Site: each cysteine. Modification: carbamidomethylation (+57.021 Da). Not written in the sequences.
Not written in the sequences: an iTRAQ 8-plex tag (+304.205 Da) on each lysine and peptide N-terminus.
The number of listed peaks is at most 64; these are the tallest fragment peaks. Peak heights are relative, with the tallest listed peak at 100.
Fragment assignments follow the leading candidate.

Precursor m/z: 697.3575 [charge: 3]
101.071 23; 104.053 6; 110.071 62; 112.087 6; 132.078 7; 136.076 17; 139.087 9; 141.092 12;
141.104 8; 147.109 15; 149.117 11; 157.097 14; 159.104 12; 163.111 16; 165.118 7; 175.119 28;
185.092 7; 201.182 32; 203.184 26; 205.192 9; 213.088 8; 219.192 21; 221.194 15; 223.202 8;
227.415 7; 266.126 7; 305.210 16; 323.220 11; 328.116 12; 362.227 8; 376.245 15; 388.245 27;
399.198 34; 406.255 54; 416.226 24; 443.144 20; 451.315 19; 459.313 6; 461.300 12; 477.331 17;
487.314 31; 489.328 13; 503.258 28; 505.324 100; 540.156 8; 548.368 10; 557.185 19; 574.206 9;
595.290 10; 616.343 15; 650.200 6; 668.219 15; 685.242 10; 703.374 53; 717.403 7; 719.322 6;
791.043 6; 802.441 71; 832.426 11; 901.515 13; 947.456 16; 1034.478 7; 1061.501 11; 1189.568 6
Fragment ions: 101.071 = imm(Q) | 112.087 = imm(R-17) | 157.097 = int SP-28 | 175.119 = y1 | 185.092 = int SP | 213.088 = int PD | 305.210 = intact tag | 328.116 = int PDD | 399.198 = y4-17 | 406.255 = b1 | 416.226 = y4 | 443.144 = int PDDD | 477.331 = a2 | 487.314 = b2-18 | 503.258 = y5 | 505.324 = b2 | 557.185 = int PDDDN | 616.343 = y6 | 685.242 = int PDDDNQ | 703.374 = y7 | 717.403 = b4 | 802.441 = y8 | 832.426 = b5 | 901.515 = y9 | 947.456 = b6 | 1061.501 = b7 | 1189.568 = b8
Putative peptide: TVPDDDNQVVSLSPGSR
Estimated confidence: secure
Modifications: only the fixed ones; Molecular formula: C80[13C]7H144N25[15N]O33; Theoretical neutral mass: 2089.0594 Da; Precursor mass error: -4.2 ppm; Matched intensity: 57%; Bonds covered: 13 of 16; Precursor neutral mass: 2089.051 Da; Termini: one end was not made by the enzyme; Residues the ladder does not order: P3-D4, P14-S16

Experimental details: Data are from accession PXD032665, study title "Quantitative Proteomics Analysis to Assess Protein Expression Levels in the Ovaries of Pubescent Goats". Sample from Capra hircus. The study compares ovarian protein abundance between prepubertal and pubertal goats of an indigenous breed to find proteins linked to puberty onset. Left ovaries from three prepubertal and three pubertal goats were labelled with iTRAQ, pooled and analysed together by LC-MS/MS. The proteins had been digested by trypsin. Acquisition instrument: Q Exactive HF.